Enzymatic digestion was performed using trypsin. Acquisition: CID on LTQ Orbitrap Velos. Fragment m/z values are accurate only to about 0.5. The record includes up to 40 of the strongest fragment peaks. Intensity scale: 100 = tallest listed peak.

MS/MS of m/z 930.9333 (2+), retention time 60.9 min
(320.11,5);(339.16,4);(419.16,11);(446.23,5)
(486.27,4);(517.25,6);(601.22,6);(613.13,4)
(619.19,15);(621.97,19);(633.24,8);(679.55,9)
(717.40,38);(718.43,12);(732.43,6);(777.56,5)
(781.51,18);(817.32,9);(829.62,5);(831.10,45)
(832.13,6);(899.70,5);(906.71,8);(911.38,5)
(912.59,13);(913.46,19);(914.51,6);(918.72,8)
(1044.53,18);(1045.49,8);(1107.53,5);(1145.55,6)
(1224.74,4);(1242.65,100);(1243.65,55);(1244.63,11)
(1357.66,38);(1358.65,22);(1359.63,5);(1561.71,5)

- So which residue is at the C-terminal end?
  The residue is arginine (R).

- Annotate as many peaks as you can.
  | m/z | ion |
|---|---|
| 446.23 | y4 |
| 517.25 | y5 +A |
| 717.40 | y7 +SL |
| 1044.53 | y10 +DPD |
| 1145.55 | y11 +T |
| 1242.65 | y12 +P |
| 621.97 | y12^2 |
| 1357.66 | y13 +D |
| 679.55 | y13^2 |
| 1561.71 | y15 +GF |
| 781.51 | y15^2 |
| 831.10 | y16^2 +V |
| 619.19 | b6 |
| 817.32 | b8 +PT |
| 911.38 | y9-H2O |
| 912.59 | y9-NH3 |
| 1224.74 | y12-H2O |
| 339.16 | b4-H2O |
| 486.27 | b5-H2O |
| 601.22 | b6-H2O |
| 718.43 | y7 iso1 |
| 1045.49 | y10 iso1 |
| 1243.65 | y12 iso1 |
| 1358.65 | y13 iso1 |

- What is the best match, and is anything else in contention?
  - EAVGFDPTDPDSLAEAAR [very high, 99%]

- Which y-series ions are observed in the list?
  y4, y5, y7, y10, y11, y12, y13, y15 and y16.

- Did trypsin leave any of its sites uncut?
  Zero missed sites.